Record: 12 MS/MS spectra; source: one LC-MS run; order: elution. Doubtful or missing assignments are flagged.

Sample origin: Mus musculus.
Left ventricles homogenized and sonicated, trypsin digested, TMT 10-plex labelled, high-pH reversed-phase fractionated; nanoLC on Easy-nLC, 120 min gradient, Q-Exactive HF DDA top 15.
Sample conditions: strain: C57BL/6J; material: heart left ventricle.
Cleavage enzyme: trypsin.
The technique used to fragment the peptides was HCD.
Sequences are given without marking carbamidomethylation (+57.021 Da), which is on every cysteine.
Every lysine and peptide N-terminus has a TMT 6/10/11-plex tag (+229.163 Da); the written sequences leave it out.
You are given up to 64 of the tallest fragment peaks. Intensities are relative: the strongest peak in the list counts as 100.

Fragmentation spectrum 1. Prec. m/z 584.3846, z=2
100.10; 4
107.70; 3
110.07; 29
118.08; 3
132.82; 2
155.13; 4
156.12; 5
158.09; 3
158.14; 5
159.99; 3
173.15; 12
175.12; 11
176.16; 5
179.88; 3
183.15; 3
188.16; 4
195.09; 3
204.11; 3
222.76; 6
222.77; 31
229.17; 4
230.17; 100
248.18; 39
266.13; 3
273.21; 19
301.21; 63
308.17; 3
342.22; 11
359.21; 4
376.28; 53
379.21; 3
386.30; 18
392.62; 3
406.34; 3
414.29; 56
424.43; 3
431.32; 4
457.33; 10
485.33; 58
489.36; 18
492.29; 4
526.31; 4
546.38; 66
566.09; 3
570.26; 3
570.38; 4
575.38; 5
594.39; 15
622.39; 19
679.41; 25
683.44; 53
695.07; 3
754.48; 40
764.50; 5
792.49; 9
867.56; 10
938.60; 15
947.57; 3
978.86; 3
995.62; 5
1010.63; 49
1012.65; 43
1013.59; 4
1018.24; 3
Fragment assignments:
376.28  y1
489.36  y2
546.38  y3
683.44  y4
342.22  y4++
754.48  y5
867.56  y6
301.21  b1
414.29  b2
485.33  b3
622.39  b4
679.41  b5
792.49  b6
273.21  a1
386.30  a2
457.33  a3
594.39  a4
764.50  a6
575.38  prec-H2O++
195.09  int. HG
266.13  int. AHG
308.17  int. HGL
379.21  int. LAHG
110.07  imm(H)
230.17  whole tag
Best hit: ALAHGLK (prob. 99%)
Intensity explained: 69%
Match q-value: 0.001
Specificity: one end was not made by the enzyme

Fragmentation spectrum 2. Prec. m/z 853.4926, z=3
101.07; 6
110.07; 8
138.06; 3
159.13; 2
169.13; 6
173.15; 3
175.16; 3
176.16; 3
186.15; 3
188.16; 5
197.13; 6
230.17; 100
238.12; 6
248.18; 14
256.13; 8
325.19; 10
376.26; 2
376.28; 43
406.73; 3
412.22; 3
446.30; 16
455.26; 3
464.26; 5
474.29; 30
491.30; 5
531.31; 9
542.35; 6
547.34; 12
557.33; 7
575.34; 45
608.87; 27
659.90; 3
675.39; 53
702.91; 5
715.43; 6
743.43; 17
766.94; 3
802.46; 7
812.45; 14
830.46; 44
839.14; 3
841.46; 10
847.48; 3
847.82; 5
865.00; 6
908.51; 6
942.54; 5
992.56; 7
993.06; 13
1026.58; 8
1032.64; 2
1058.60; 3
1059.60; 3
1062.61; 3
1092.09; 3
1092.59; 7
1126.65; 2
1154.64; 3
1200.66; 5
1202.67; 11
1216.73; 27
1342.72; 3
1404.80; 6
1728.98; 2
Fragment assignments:
376.28  y1
491.30  y2
675.39  y4
1032.64  y5
1216.73  y7
608.87  y7++
1404.80  y9
702.91  y9++
766.94  y10++
1728.98  y12
865.00  y12++
908.51  y13++
992.56  y15++
474.29  b2
575.34  b3
743.43  b5
830.46  b6
1026.58  b8
1154.64  b9
1342.72  b11
942.54  b14++
1092.09  b17++
557.33  b3-H2O
812.45  b6-H2O
446.30  a2
547.34  a3
715.43  a5
802.46  a6
1126.65  a9
847.48  prec-H2O+++
847.82  prec-NH3+++
169.13  int. PV-CO
197.13  int. PV
238.12  int. PAS-H2O
256.13  int. PAS
325.19  int. PVQ
412.22  int. SPVQ
542.35  int. PSK
841.46  int. PSKPSD
101.07  imm(Q)
230.17  whole tag
993.06  y15++ isotope
1092.59  b17++ isotope
Best hit: PFTPASPVQSTPSKPSDK (prob. 90%)
Intensity explained: 86%
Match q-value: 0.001

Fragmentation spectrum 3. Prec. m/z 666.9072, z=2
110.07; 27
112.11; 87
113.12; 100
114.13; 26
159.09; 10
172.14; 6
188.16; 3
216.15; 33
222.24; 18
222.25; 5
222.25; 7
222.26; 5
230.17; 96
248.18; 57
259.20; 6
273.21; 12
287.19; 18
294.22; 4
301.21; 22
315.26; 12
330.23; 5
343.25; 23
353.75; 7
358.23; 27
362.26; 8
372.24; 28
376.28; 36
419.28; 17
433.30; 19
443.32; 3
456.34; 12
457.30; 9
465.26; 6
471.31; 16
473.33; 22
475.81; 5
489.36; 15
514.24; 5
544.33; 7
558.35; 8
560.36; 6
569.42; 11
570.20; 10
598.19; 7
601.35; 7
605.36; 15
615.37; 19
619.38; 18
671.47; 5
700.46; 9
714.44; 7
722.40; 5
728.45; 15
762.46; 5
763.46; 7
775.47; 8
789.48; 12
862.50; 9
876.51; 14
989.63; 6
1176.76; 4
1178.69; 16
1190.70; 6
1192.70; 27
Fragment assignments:
376.28  y1
433.30  y2
619.38  y3
775.47  y5
862.50  y6
301.21  b1
372.24  b2
471.31  b3
558.35  b4
615.37  b5
714.44  b6
273.21  a1
443.32  a3
159.09  imm(W)
230.17  whole tag
Best hit: AAVSGVWGK (prob. 75%); other (prob. 25%)

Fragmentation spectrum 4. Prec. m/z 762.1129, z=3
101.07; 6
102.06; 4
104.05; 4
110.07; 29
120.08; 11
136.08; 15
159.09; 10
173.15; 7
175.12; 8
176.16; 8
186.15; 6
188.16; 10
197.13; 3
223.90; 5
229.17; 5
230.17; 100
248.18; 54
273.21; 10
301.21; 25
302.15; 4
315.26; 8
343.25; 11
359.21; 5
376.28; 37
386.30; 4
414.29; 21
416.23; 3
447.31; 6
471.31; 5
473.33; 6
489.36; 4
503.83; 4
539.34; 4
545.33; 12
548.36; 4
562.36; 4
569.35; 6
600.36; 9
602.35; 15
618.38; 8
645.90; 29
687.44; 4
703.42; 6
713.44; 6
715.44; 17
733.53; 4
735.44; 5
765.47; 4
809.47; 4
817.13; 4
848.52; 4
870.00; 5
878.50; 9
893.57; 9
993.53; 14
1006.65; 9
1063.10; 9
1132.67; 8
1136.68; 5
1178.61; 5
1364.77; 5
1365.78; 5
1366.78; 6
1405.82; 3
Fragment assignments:
376.28  y1
733.53  y2
893.57  y3
1006.65  y4
503.83  y4++
645.90  y7++
1405.82  y8
703.42  y8++
870.00  y11++
301.21  b1
414.29  b2
545.33  b3
602.35  b4
715.44  b5
878.50  b6
993.53  b7
1178.61  b9
273.21  a1
386.30  a2
687.44  a5
302.15  int. LMG
101.07  imm(Q)
104.05  imm(M)
136.08  imm(Y)
230.17  whole tag
Best hit: ALMGLYN(+0.98)GQVLCKK with an M+1 precursor (prob. 90%)
Intensity explained: 55%

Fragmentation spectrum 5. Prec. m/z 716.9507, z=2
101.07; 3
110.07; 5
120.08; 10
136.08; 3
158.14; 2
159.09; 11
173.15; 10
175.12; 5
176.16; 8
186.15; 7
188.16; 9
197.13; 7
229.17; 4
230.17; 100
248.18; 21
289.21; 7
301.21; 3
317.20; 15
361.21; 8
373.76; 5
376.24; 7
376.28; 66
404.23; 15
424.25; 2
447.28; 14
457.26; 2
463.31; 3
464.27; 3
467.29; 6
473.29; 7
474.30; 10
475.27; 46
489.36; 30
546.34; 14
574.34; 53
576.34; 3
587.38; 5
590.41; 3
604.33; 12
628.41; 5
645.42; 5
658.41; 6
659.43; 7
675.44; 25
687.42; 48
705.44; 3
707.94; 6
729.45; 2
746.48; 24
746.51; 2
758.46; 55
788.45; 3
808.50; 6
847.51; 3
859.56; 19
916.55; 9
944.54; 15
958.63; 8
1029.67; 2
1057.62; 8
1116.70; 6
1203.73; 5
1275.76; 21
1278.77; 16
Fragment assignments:
376.28  y1
489.36  y2
675.44  y3
746.48  y4
859.56  y5
958.63  y6
1029.67  y7
1116.70  y8
317.20  b1
404.23  b2
475.27  b3
574.34  b4
687.42  b5
758.46  b6
944.54  b7
1057.62  b8
658.41  y3-NH3
729.45  y4-NH3
457.26  b3-H2O
289.21  a1
376.24  a2
447.28  a3
546.34  a4
659.43  a5
916.55  a7
707.94  prec-H2O++
159.09  imm(W)
230.17  whole tag
Best hit: SSAVLAWLK (prob. 99%)
Intensity explained: 73%
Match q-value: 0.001

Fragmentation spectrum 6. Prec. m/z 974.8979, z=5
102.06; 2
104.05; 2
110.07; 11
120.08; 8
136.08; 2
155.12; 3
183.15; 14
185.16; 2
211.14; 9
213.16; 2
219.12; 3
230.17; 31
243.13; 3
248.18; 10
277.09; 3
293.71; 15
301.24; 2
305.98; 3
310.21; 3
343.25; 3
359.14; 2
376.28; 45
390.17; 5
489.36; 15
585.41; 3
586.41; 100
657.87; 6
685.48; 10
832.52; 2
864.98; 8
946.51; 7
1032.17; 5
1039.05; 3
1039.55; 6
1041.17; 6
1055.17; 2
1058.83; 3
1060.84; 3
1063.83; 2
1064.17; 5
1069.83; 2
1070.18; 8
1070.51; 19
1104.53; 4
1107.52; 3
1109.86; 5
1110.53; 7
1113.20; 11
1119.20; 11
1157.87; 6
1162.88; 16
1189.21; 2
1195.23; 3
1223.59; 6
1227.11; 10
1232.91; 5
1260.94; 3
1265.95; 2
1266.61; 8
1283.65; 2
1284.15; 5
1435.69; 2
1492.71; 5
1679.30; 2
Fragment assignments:
376.28  y1
489.36  y2
586.41  y3
293.71  y3++
685.48  y4
832.52  y5
343.25  b1
657.87  b10++
864.98  b14++
946.51  b15++
1039.05  b17++
1227.11  b20++
1283.65  b21++
1435.69  b24++
1492.71  b25++
1041.17  b26+++
1070.18  b27+++
1119.20  b28+++
1162.88  b29+++
1195.23  b30+++
1232.91  b31+++
1265.95  b32+++
183.15  int. PI-CO
185.16  int. IV-CO
211.14  int. PI
213.16  int. IV
243.13  int. EI
277.09  int. EM(+15.99)
310.21  int. PIV
390.17  int. LEM(+15.99)
102.06  imm(E)
104.05  imm(M)
110.07  imm(H)
120.08  imm(F)
136.08  imm(Y)
230.17  whole tag
1039.55  b17++ isotope
1070.51  b27+++ isotope
1284.15  b21++ isotope
Best hit: LNQATVTSNRPGLFYGQCSEICGSNHSFMPIVLEM(+15.99)VPLK with an M+1 precursor (prob. 85%); LNQATVTSNRPGLFYGQCSEICGSNHSFM(+15.99)PIVLEMVPLK with an M+1 precursor (prob. 5%); LNQATVTSNRPGLFYGQCSEICGSN(+0.98)HSFMPIVLEM(+15.99)VPLK (prob. 5%)
Intensity explained: 80%
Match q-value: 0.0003

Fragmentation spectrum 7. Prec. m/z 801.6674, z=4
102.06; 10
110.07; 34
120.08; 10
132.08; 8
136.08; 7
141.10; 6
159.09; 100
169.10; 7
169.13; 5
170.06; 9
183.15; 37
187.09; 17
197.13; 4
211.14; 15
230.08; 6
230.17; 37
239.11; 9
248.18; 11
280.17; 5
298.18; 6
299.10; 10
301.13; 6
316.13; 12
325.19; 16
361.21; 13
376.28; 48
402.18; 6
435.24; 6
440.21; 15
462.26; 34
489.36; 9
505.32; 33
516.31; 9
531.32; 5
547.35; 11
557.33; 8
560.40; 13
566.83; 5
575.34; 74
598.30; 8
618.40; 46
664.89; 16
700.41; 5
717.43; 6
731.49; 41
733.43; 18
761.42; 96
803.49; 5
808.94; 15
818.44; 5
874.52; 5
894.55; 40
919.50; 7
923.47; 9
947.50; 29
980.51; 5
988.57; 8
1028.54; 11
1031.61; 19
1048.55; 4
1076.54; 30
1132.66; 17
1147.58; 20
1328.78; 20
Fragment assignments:
376.28  y1
505.32  y2
618.40  y3
731.49  y4
894.55  y5
1031.61  y6
516.31  y6++
1132.66  y7
566.83  y7++
1328.78  y9
664.89  y9++
700.41  y10++
808.94  y12++
923.47  y14++
1028.54  y16++
361.21  b1
462.26  b2
575.34  b3
761.42  b4
947.50  b5
1076.54  b6
1147.58  b7
557.33  b3-H2O
547.35  a3
733.43  a4
919.50  a5
1048.55  a6
141.10  int. AP-CO
169.10  int. AP
169.13  int. PV-CO
183.15  int. PL-CO
197.13  int. PV
211.14  int. PL
230.08  int. ND
239.11  int. TH
280.17  int. PVT-H2O
298.18  int. PVT
301.13  int. HY
316.13  int. WE
325.19  int. PLN
402.18  int. THY
435.24  int. PVTH
440.21  int. PLND
598.30  int. PVTHY
102.06  imm(E)
110.07  imm(H)
136.08  imm(Y)
159.09  imm(W)
230.17  whole tag
Best hit: MTLWWEAPLNDGCAPVTHYIIEK with an M+1 precursor (prob. 99%)
Intensity explained: 89%
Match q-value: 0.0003

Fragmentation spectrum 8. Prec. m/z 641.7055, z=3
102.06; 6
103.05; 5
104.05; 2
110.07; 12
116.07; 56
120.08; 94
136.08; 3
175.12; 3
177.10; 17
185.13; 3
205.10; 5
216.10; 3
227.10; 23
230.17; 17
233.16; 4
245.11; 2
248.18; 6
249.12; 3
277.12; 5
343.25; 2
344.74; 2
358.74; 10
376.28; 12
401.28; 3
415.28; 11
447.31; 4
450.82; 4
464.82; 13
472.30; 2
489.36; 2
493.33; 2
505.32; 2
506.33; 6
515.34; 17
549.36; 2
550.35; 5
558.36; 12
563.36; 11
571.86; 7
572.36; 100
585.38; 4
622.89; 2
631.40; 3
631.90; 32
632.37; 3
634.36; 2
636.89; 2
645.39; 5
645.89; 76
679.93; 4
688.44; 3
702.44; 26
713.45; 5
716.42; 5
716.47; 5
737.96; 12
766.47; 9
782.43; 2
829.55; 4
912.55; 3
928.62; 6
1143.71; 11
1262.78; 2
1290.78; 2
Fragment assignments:
116.07  y1
245.11  y2
716.47  b2
358.74  b2++
829.55  b3
415.28  b3++
928.62  b4
464.82  b4++
515.34  b5++
1143.71  b6
572.36  b6++
1290.78  b7
645.89  b7++
702.44  b8++
737.96  b9++
766.47  b10++
227.10  y2-H2O
506.33  b5-H2O++
563.36  b6-H2O++
636.89  b7-H2O++
1262.78  a7
177.10  int. GF-CO
185.13  int. LA
205.10  int. GF
216.10  int. TN
249.12  int. FE-CO
277.12  int. FE
102.06  imm(E)
120.08  imm(F)
230.17  whole tag
Best hit: KEIVTNFLAGFEP (prob. 99%)
Intensity explained: 77%
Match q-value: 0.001
Specificity: one end was not made by the enzyme

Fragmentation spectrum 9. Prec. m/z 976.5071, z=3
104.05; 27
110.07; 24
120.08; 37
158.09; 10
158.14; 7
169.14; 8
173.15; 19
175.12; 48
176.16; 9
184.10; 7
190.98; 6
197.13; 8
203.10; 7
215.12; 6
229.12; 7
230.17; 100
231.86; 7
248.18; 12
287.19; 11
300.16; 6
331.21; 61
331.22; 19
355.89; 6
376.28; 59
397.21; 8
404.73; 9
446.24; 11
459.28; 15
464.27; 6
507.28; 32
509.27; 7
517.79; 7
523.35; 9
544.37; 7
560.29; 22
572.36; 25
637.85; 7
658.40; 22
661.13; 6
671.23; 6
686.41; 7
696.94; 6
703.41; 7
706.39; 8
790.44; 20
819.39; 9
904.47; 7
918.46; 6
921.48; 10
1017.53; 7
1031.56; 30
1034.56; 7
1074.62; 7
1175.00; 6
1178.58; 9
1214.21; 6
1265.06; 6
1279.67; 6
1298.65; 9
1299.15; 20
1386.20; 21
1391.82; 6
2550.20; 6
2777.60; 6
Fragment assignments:
175.12  y1
331.21  y3
446.24  y4
1031.56  y9
637.85  y11++
331.22  b1
459.28  b2
572.36  b3
703.41  b4
790.44  b5
921.48  b6
1034.56  b7
1298.65  b20++
158.09  y1-NH3
215.12  y2-NH3
507.28  y9-H2O++
544.37  a3
169.14  int. PV-CO
197.13  int. PV
104.05  imm(M)
120.08  imm(F)
230.17  whole tag
1299.15  b20++ isotope
Best hit: TQLMSMLMMNLESRPVIFEDVGR with an M+1 precursor (prob. 95%)
Intensity explained: 56%
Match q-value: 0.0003

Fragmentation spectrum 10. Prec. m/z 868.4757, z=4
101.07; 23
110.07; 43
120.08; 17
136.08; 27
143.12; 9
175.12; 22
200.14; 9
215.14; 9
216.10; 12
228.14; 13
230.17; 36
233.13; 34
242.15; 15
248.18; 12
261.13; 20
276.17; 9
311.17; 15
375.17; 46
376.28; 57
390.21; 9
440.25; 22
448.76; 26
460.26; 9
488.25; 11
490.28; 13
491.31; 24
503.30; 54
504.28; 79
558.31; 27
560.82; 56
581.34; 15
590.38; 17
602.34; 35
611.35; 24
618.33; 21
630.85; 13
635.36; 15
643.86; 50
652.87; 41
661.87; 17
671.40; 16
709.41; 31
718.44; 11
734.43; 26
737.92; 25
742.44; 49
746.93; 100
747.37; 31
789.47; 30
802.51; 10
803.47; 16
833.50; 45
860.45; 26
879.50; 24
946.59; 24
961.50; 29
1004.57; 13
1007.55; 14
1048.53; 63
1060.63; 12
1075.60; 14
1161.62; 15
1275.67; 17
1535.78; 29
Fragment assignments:
175.12  y1
276.17  y2
390.21  y3
503.30  y4
618.33  y5
747.37  y6
860.45  y7
961.50  y8
1048.53  y9
1161.62  y10
1275.67  y11
1535.78  y13
558.31  b3
671.40  b4
742.44  b5
879.50  b6
440.25  b6++
1007.55  b7
504.28  b7++
560.82  b8++
611.35  b9++
661.87  b10++
746.93  b12++
803.47  b13++
602.34  b9-H2O++
652.87  b10-H2O++
709.41  b11-H2O++
737.92  b12-H2O++
200.14  int. NL-CO
215.14  int. LT
216.10  int. NT
228.14  int. NL
233.13  int. PY-CO
242.15  int. QL
261.13  int. PY
375.17  int. PYN
488.25  int. PYNL
101.07  imm(Q)
110.07  imm(H)
136.08  imm(Y)
230.17  whole tag
Best hit: VNDLAHQLTTLGIQLSPYNLSTLEDLNTR with an M+2 precursor (prob. 98%)
Intensity explained: 72%
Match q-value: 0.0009

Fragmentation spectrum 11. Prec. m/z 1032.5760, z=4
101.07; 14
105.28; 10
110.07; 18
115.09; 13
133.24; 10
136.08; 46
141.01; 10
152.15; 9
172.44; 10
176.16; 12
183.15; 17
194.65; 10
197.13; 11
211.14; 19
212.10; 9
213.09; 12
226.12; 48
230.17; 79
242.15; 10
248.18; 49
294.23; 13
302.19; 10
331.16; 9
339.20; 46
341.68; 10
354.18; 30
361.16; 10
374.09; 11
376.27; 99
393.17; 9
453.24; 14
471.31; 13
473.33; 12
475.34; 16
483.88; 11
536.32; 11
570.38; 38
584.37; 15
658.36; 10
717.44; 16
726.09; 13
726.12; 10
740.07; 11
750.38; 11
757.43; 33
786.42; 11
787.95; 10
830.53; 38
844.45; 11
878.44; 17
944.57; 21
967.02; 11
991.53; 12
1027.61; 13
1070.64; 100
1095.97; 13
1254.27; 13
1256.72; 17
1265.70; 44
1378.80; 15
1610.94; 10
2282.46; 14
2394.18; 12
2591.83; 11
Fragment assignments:
376.27  y1
475.34  y2
1070.64  y7
1256.72  y8
1610.94  y11
471.31  b2
570.38  b3
717.44  b4
830.53  b5
944.57  b6
1265.70  b9
1378.80  b10
1027.61  b7-H2O
331.16  int. TQT
339.20  int. PIQ
354.18  int. PQQ
453.24  int. PQQV
101.07  imm(Q)
136.08  imm(Y)
230.17  whole tag
Best hit: LQVFLNTYGIQTQTPQQVEPIQIWPQQELVK with an M+2 precursor (prob. 75%); other (prob. 25%)

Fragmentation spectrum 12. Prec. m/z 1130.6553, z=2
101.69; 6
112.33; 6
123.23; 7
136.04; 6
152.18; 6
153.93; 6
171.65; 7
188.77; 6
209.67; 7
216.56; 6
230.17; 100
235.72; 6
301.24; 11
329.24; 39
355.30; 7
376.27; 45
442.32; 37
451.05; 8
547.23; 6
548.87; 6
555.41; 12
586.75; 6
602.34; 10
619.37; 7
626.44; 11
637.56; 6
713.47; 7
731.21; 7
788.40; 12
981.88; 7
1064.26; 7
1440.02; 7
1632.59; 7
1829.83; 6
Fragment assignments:
376.27  y1
329.24  b1
442.32  b2
555.41  b3
626.44  b4
713.47  b5
301.24  a1
230.17  whole tag
Best hit: VLLASVEEATWNLLDK with an M+1 precursor (prob. 90%)
Intensity explained: 59%
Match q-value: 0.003